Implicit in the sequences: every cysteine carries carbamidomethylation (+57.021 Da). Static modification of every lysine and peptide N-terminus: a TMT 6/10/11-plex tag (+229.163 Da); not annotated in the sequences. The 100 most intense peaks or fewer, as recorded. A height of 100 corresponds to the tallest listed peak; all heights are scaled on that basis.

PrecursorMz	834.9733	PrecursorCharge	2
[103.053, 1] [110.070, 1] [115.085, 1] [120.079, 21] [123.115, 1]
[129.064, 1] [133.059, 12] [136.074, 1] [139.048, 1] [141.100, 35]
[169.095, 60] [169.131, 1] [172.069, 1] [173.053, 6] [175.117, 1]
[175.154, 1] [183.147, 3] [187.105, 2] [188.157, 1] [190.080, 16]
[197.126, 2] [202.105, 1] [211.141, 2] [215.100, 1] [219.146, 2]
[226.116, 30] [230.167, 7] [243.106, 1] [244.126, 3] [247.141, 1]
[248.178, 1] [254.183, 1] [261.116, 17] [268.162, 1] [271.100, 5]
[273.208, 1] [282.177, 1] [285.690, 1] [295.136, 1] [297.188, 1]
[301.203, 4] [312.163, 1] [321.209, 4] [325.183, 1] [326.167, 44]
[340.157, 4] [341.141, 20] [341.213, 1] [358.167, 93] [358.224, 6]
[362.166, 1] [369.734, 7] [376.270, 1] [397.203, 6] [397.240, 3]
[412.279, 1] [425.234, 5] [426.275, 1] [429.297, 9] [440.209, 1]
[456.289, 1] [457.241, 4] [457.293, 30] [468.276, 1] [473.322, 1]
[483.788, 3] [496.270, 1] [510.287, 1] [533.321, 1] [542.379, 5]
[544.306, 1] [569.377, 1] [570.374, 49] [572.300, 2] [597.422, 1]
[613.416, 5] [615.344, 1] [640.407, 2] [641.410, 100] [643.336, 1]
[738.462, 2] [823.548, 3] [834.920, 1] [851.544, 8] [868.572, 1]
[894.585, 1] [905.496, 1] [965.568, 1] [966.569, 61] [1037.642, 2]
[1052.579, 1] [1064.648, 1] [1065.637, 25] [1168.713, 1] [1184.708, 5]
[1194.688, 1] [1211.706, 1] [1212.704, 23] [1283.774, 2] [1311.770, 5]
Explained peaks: y1 +N (133.059), y2 +G (190.080), y3 +A (261.116), y4 +P (358.167), b1 +A (301.203), b2 +G (358.224), b3 +V (457.293), b4 +I (570.374), b5 +A (641.410), b6 +P (738.462), b7 +I (851.544), b8 +D (966.569), b9 +V (1065.637), b10 +F (1212.704), b11 +V (1311.770), y2-H2O (172.069), y2-NH3 (173.053), y3-H2O (243.106), y4-H2O (340.157), y4-NH3 (341.141), y5-NH3 (440.209), b10-H2O (1194.688), a1 (273.208), a3 (429.297), a4 (542.379), a5 (613.416), a7 (823.548), a9 (1037.642), a10 (1184.708), a11 (1283.774), int(AG) (129.064), int(AP-CO) (141.100), int(AP) (169.095), int(VP-CO) (169.131), int(PI-CO) (183.147), int(DV-CO) (187.105), int(VP) (197.126), int(PI) (211.141), int(DV) (215.100), int(VF-CO) (219.146), int(PAG) (226.116), int(VF) (247.141), int(VPA) (268.162), int(IAP) (282.177), int(VPAG) (325.183), int(PID) (326.167), int(GVIA) (341.213), int(DVF) (362.166), int(APID) (397.203), int(PIDV) (425.234), int(PIDVF) (572.300), Imm-F (120.079), cleaved tag (230.167)
Peptide: AGVIAPIDVFVPAGN [confident, 99%]
Mods: only the fixed ones
Monoisotopic mass: 1667.9449 Da
Bond coverage: 14 of 14
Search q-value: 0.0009
Protein: 60S acidic ribosomal protein P0 (NEMVEDRAFT_v1g237425, A7SQ36)
Protein positions: 113-127
Organism: Nematostella vectensis

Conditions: Sample origin: Nematostella vectensis. Peptides were produced with trypsin as the protease. The data come from Q Exactive.